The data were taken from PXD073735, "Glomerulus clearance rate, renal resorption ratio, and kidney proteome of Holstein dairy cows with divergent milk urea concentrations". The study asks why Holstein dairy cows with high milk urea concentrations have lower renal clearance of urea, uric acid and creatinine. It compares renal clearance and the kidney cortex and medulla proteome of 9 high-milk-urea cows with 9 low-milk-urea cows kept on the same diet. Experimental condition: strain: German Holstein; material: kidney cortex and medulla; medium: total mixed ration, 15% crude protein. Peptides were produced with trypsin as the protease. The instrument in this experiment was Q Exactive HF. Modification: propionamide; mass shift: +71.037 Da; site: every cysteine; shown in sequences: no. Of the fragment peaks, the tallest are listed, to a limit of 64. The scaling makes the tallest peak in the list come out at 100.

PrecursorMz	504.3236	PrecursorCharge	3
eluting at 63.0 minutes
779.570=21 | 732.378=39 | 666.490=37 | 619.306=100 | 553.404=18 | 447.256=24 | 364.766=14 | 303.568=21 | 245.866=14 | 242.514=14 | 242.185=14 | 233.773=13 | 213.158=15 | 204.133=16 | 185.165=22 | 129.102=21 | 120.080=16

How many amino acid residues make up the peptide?
15 residues.

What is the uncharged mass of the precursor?
Result 1509.949 Da; calc: (m/z − 1.00728) × 3.

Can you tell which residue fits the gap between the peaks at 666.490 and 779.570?
The observed gap, 113.080, agrees with the residue mass of leucine or isoleucine (L/I), 113.084.

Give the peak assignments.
{"204.133": "y_2 +GK", "447.256": "y_5 +SGV", "619.306": "y_7 +GD", "732.378": "y_8 +L", "213.158": "b_2 +VL", "553.404": "b_5 +LKV", "666.490": "b_6 +I", "779.570": "b_7 +I", "129.102": "y_1-H2O", "185.165": "a_2", "242.185": "int(LK)"}

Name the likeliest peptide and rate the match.
VLLKVIILGDSGVGK
ID confidence: 99%

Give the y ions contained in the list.
y2, y5, y7 and y8.

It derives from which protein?
Ras-related protein Rab-7a (RAB7A, Q3T0F5), residues 7 to 21.

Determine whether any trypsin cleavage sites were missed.
1, namely after K4.